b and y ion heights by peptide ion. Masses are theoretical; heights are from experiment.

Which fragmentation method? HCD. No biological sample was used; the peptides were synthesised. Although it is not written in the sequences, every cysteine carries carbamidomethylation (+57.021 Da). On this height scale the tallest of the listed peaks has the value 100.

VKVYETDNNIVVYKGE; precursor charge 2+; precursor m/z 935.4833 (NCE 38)
228.171	65	b2+
327.239	54	b3+
333.177	100	y3+
496.240	38	y4+
532.256	9	b9++
619.345	6	b5+
694.377	6	y6+
720.393	6	b6+
835.420	8	b7+
949.463	22	b8+
1063.505	45	b9+
1176.589	22	b10+

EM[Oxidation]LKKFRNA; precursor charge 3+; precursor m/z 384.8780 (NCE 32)
277.085	8	b2+
318.185	22	y5++
360.199	23	y3+
382.232	40	y6++
438.774	35	y7++
507.267	100	y4+
635.362	89	y5+
763.457	17	y6+

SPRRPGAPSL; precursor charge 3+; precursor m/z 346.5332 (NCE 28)
132.102	36	y1+
185.092	2	b2+
249.151	2	b4++
326.188	7	b6++
361.706	89	b7++
410.233	11	b8++
453.749	100	b9++
497.294	2	b4+

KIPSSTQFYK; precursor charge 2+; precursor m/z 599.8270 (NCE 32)
147.113	5	y1+
242.186	14	b2+
310.176	4	y2+
339.239	1	b3+
457.245	5	y3+
479.237	43	y8++
535.779	1	y9++
585.303	3	y4+
686.351	3	y5+
742.409	1	b7+
773.383	9	y6+
860.415	16	y7+
889.478	1	b8+
957.468	100	y8+
1052.541	1	b9+
1070.552	5	y9+

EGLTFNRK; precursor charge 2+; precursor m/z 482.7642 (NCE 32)
147.113	4	y1+
187.071	32	b2+
282.666	6	y4++
300.155	6	b3+
303.214	6	y2+
333.190	35	y5++
389.732	14	y6++
401.203	3	b4+
417.257	34	y3+
418.243	25	y7++
564.325	76	y4+
665.373	100	y5+
778.457	10	y6+
818.416	7	b7+
835.478	8	y7+

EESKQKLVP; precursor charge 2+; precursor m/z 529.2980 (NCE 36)
116.071	100	y1+
215.139	12	y2+
602.278	7	b5+
843.457	9	b7+
942.525	16	b8+

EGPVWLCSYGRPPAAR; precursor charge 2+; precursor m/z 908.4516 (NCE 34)
175.119	57	y1+
187.071	5	b2+
284.124	12	b3+
383.193	21	b4+
414.246	7	y4+
487.762	5	y9++
511.299	100	y5+
569.272	10	b5+
682.356	9	b6+
717.359	13	y12++
815.420	16	y14++
843.930	65	y15++
1134.547	7	y10+
1247.631	11	y11+
1305.604	21	b11+
1641.784	11	b15+

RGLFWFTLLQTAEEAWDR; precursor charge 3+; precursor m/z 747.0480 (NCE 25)
175.119	13	y1+
290.146	12	y2+
403.177	2	y6++
404.219	3	b6++
438.696	2	y7++
454.742	16	b7++
474.282	9	b4+
476.225	23	y3+
489.220	3	y8++
511.285	10	b8++
547.262	25	y4+
553.249	8	y9++
567.827	19	b9++
609.791	5	y10++
631.856	7	b10++
660.362	19	b5+
676.305	32	y5+
682.380	30	b11++
717.898	2	b12++
782.420	6	b13++
805.348	69	y6+
807.430	20	b6+
846.941	5	b14++
876.385	64	y7+
908.478	40	b7+
975.499	2	b16++
977.432	76	y8+
1021.562	100	b8+
1105.491	59	y9+
1134.646	54	b9+
1218.575	18	y10+
1262.704	19	b10+
1331.659	2	y11+
1363.752	5	b11+
1434.789	6	b12+